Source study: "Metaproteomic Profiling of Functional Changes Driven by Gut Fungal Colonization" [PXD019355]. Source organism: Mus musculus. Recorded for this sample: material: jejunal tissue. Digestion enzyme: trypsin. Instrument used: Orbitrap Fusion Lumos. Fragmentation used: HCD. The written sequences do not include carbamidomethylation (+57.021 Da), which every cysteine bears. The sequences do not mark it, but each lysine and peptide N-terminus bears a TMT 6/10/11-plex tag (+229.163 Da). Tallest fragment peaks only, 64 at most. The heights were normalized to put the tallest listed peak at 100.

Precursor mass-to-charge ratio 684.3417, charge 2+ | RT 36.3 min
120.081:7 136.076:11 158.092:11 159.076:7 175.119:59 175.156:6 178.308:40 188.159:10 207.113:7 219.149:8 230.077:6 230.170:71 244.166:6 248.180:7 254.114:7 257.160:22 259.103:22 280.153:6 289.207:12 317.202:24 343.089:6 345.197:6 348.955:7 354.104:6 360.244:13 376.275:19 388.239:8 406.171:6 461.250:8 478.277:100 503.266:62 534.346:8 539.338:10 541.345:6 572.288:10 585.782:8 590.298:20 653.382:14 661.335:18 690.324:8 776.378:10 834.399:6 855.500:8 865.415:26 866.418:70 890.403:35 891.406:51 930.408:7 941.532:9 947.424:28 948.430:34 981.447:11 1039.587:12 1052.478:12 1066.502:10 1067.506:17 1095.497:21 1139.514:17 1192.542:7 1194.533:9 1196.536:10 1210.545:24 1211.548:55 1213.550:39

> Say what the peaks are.
175.119 -> y1 +R | 478.277 -> y4 +GFV | 865.415 -> y8 | 317.202 -> b1 +S | 388.239 -> b2 +A | 503.266 -> b3 +D | 590.298 -> b4 +S | 661.335 -> b5 +A | 890.403 -> b7 +ND | 947.424 -> b8 +G | 158.092 -> y1-NH3 | 257.160 -> y2-NH3 | 461.250 -> y4-NH3 | 690.324 -> y6-NH3 | 572.288 -> b4-H2O | 930.408 -> b8-NH3 | 289.207 -> a1 | 360.244 -> a2 | 120.081 -> Imm-F | 230.170 -> tag ion

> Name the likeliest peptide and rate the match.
{"SADSANDGFVR": "99%"}

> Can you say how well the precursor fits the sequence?
Error +0.6 ppm vs. calculated m/z 684.3413.